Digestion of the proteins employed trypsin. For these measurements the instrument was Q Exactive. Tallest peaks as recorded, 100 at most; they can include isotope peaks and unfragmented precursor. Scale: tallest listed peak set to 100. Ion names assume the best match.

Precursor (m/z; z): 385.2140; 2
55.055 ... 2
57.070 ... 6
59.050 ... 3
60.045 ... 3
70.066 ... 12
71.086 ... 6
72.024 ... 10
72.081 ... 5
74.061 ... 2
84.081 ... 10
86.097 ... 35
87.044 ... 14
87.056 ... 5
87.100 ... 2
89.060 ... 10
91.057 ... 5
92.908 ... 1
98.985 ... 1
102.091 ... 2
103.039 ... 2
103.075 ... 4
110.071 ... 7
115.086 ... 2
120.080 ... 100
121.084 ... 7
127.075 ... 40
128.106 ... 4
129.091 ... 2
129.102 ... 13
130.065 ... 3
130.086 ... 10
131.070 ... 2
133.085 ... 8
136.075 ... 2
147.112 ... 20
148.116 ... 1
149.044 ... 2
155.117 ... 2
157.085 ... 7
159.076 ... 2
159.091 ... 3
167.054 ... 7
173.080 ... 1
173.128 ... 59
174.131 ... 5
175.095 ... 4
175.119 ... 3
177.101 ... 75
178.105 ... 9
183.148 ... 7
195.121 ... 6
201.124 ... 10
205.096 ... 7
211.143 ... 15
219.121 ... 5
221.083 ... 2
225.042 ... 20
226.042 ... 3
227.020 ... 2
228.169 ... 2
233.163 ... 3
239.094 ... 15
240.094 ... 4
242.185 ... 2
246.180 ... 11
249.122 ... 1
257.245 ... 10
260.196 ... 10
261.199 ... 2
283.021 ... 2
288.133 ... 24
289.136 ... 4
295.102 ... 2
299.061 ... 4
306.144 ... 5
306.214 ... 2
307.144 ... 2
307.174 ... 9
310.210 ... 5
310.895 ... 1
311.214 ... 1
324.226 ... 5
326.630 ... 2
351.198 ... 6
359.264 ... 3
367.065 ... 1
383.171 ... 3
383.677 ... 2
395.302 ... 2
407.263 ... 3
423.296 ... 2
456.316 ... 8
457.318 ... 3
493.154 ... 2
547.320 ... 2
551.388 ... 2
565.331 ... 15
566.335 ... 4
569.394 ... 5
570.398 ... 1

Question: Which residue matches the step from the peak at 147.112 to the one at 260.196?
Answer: gap=113.084; residue=leucine or isoleucine (L/I); residue mass=113.084

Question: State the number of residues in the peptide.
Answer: Length: 7 residues.

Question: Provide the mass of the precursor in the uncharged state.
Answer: Take the m/z, subtract 1.00728, multiply what remains by 2, and you get 768.413 Da.

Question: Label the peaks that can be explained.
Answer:
mz,ion
147.112,y1
260.196,y2
407.263,y3
565.331,y5
205.096,b2
129.102,y1-H2O
130.086,y1-NH3
242.185,y2-H2O
547.320,y5-H2O
177.101,a2
288.133,int. FGT-H2O
306.144,int. FGT
74.061,immonium T
84.081,immonium K-NH3
86.097,immonium L/I
120.080,immonium F
87.100,immonium L/I 13C
121.084,immonium F 13C
148.116,y1 13C
178.105,a2 13C
261.199,y2 13C
289.136,int. FGT-H2O 13C
307.144,int. FGT 13C
566.335,y5 13C

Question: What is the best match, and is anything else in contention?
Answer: GFGTFLK - 0.90

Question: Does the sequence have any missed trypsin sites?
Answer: None present.

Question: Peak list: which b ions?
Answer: b2.

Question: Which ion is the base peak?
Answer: The identity of the m/z 120.080 peak is immonium F: the immonium ion of phenylalanine.